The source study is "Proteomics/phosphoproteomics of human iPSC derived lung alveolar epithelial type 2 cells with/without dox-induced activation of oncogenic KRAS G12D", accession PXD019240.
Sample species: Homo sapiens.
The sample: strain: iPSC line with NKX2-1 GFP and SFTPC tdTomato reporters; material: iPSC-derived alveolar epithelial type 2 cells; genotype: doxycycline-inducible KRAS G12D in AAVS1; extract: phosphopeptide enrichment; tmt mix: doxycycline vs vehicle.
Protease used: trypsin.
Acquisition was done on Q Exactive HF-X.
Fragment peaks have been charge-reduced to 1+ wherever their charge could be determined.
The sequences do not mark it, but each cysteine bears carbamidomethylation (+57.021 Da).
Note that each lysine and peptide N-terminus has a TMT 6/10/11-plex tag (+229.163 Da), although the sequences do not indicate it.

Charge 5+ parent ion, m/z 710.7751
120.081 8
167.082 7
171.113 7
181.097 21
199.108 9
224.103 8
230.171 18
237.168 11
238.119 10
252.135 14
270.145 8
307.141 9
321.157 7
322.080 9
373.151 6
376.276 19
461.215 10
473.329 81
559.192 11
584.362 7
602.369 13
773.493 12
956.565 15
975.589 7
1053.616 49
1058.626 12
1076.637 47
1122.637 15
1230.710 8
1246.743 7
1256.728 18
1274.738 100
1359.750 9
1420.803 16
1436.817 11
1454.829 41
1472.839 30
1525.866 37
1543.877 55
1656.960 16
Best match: KADTTTPTPTAILAPGS(+79.97)PAS(+79.97)PPGSLEPK
Match confidence: very likely, 90%
Theoretical neutral mass: 3548.8389 Da
Precursor mass error: +0.1 ppm
Protein match: Bromodomain-containing protein 2 (BRD2, P25440)
Residues: 282-309
Protein's organism: Homo sapiens
Order not shown by the fragments: K1-D3, P7-T8, P9-T10, L13-S20, P22-L25
Labelled peaks:
  376.28 y1
  473.33 y2
  237.17 y2^2+
  602.37 y3
  956.57 y7
  1053.62 y8
  773.49 b3
  975.59 b5
  1076.64 b6
  1274.74 b8
  1472.84 b10
  1543.88 b11
  1656.96 b12
  584.36 y3-H2O
  1122.64 y9-H3PO4
  1058.63 b6-H2O
  1256.73 b8-H2O
  1454.83 b10-H2O
  1525.87 b11-H2O
  1246.74 a8
  171.11 TP-CO internal
  181.10 TP-H2O internal
  199.11 TP internal
  252.14 PPG internal
  270.15 PTA internal
  322.08 PGS(+79.97) internal
  230.17 whole tag